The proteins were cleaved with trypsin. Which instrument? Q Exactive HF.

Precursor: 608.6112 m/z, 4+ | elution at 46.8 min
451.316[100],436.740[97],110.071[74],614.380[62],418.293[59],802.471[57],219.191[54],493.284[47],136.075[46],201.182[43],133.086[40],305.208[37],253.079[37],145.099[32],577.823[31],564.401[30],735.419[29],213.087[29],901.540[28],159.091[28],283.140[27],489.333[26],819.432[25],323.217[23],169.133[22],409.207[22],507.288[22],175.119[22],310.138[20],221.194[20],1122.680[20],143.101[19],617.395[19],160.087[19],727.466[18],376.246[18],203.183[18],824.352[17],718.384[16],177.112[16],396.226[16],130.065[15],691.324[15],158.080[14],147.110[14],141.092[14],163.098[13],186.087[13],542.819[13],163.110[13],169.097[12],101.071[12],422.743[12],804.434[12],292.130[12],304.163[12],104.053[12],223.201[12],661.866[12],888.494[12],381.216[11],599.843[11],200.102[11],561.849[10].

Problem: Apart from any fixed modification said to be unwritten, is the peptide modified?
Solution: Yes, record an iTRAQ 8-plex tag on the N-terminus and an iTRAQ 8-plex tag on K17.

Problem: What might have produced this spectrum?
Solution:
  [+304.2054]-IAQGQVPDPVPANIIYK[+304.2054] (0.99)

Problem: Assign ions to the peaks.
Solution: 451.316 -> y1 +K[+304.2054] | 614.380 -> y2 +Y | 727.466 -> y3 +I | 1122.680 -> y7 | 561.849 -> y7^2 | 418.293 -> b1 +[+304.2054]-I | 489.333 -> b2 +A | 617.395 -> b3 +Q | 802.471 -> b5 +GQ | 901.540 -> b6 +V | 283.140 -> int PAN | 310.138 -> int PDP | 396.226 -> int PANI | 409.207 -> int VPDP | 101.071 -> imm Q | 136.075 -> imm Y

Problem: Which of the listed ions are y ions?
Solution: y1, y2, y3 and y7.